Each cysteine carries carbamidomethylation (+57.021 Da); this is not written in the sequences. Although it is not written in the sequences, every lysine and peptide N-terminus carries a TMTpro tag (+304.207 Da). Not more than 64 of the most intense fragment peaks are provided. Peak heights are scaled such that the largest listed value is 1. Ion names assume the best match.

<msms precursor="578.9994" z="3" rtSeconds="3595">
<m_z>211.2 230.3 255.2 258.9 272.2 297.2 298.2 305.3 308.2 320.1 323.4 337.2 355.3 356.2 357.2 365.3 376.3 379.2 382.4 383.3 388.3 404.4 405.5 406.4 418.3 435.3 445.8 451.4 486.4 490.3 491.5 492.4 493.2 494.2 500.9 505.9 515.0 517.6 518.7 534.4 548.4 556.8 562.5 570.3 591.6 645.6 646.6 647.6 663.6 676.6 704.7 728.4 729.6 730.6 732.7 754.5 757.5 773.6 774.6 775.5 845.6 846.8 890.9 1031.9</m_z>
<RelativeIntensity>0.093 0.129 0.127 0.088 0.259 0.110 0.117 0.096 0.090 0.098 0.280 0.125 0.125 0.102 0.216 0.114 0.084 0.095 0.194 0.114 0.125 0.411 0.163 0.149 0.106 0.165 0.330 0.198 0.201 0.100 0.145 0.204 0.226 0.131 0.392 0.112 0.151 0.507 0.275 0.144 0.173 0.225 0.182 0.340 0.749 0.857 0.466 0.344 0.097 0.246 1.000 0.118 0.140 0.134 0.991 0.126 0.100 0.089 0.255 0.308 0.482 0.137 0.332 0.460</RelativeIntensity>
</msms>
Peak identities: 704.7 b4+ | 732.7 y6+ or b10++ | 645.6 y5+ | 591.6 b3+ | 517.6 b2-NH3+ | 845.6 y7+ | 646.6 y5+ 13C | 1031.9 y8+ | 890.9 b5+ | 272.2 y2+ | 548.4 y4+ | 435.3 y3+ | 534.4 b2+
Sequence: TQGIWLSPLYPR
Reliability: 99%
Next best: none close
Error: -1.5 ppm | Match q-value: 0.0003 | Observed mass: 1733.976 Da | Order taken from the database: T1-Q2, L6-S7, P11-R12

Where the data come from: organism=Mus musculus. The study compares seven quantitative proteomics strategies (label-free DDA, BoxCar, DIA, and several TMTpro methods including MS2, SPS-MS3, real-time search and complementary ion quantification) on cerebellum from wild type and Fmr1 knockout mice, a model of Fragile X Syndrome. Four biological replicates per genotype, each pooled from three mice, were prepared. In TMT runs all samples of both genotypes are multiplexed in one run. Sample conditions: material: cerebellum; tmt mix: wild type and Fmr1 knockout. Digestion of the proteins employed trypsin. Acquired on Orbitrap Eclipse with HCD. Fragment masses are of low resolution, good to about 0.5 m/z.